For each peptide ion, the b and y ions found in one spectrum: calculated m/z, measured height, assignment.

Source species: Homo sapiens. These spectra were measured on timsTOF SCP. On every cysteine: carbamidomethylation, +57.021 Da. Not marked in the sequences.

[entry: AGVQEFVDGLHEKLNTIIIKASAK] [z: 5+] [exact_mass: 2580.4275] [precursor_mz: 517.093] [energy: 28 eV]
质荷比       相对强度      归属
228.134   0.482     b3
305.182   0.510     y3
376.219   1.000     y4
504.314   0.378     y5
617.398   0.441     y6
$$$$

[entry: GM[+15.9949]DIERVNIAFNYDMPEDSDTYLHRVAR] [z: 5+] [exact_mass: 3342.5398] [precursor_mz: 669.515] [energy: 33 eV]
质荷比       相对强度      归属
320.091   0.493     b3
345.224   0.197     y3
433.175   0.120     b4
466.219   0.241     b8²⁺
501.326   0.142     y4
508.293   0.671     y8²⁺
522.761   0.285     b9²⁺
558.279   0.270     b10²⁺
562.218   0.179     b5
565.807   0.073     y9²⁺
609.323   1.000     y10²⁺
631.814   0.270     b11²⁺
638.385   0.135     y5
666.836   0.299     y11²⁺
688.835   0.197     b12²⁺
718.319   0.161     b6
731.358   0.427     y12²⁺
751.469   0.182     y6
779.884   0.423     y13²⁺
817.387   0.226     b7
827.880   0.099     b14²⁺
845.404   0.318     y14²⁺
902.918   0.248     y15²⁺
931.430   0.281     b8
1041.471  0.084     y17²⁺
1044.514  0.084     b9
1115.551  0.182     b10
$$$$

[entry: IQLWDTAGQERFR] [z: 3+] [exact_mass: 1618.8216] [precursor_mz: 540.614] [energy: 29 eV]
质荷比       相对强度      归属
242.150   0.271     b2
322.187   0.453     y2
355.234   0.380     b3
432.228   0.271     y7²⁺
482.752   1.000     y8²⁺
540.265   0.438     y9²⁺
607.331   0.464     y4
633.305   0.052     y10²⁺
689.847   0.375     y11²⁺
723.362   0.214     b12²⁺
735.390   0.385     y5
753.876   0.266     y12²⁺
757.388   0.047     b6
828.425   0.443     b7
964.496   0.214     y8
1013.505  0.333     b9
1079.523  0.052     y9
$$$$

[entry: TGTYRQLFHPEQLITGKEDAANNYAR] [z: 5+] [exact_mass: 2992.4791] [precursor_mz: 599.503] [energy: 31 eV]
质荷比       相对强度      归属
246.156   0.591     y2
260.124   0.321     b3
409.219   0.693     y3
523.262   0.277     y4
552.783   0.591     b9²⁺
576.276   0.547     y10²⁺
579.289   0.460     b5
601.309   0.350     b10²⁺
637.305   0.547     y5
655.310   0.474     y12²⁺
665.831   0.533     b11²⁺
707.347   0.307     b6
708.342   0.226     y6
729.860   1.000     b12²⁺
768.394   0.270     y14²⁺
786.402   0.285     b13²⁺
820.431   0.285     b7
842.944   0.562     b14²⁺
894.406   0.474     y8
1087.535  0.270     y19²⁺
1208.565  0.569     y11
$$$$

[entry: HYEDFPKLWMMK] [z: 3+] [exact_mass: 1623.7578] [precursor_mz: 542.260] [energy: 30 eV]
质荷比       相对强度      归属
278.153   0.512     y2
301.130   0.390     b2
395.164   0.691     b6²⁺
409.194   0.772     y3
418.730   0.073     y6²⁺
430.172   0.398     b3
459.211   0.821     b7²⁺
467.256   0.512     y7²⁺
515.753   0.406     b8²⁺
540.790   0.553     y8²⁺
545.199   0.350     b4
595.273   1.000     y4
598.304   0.504     y9²⁺
662.825   0.545     y10²⁺
674.313   0.480     b10²⁺
692.267   0.561     b5
708.357   0.675     y5
789.320   0.585     b6
836.452   0.276     y6
917.415   0.350     b7
933.505   0.382     y7
1030.499  0.309     b8
$$$$

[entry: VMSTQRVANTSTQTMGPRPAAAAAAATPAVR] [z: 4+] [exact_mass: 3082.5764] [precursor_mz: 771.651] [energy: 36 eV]
质荷比       相对强度      归属
231.116   0.813     b2
318.148   0.912     b3
442.277   0.417     y4
543.325   0.736     y5
544.779   0.297     b10²⁺
614.362   0.406     y6
685.399   0.561     y7
695.899   0.517     y15²⁺
702.849   0.505     b13²⁺
703.356   0.099     b6
724.410   1.000     y16²⁺
753.372   0.615     b14²⁺
756.436   0.297     y8
789.930   0.604     y17²⁺
827.473   0.319     y9
840.454   0.428     y18²⁺
873.461   0.220     b8
898.510   0.264     y10
987.504   0.736     b9
1175.584  0.231     b11
1200.100  0.209     b24²⁺
$$$$

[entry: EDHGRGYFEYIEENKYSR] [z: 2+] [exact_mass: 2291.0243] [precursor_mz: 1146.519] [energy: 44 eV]
质荷比       相对强度      归属
382.136   0.714     b3
425.214   0.757     y3
595.258   1.000     b5
667.352   0.257     y5
796.395   0.471     y6
$$$$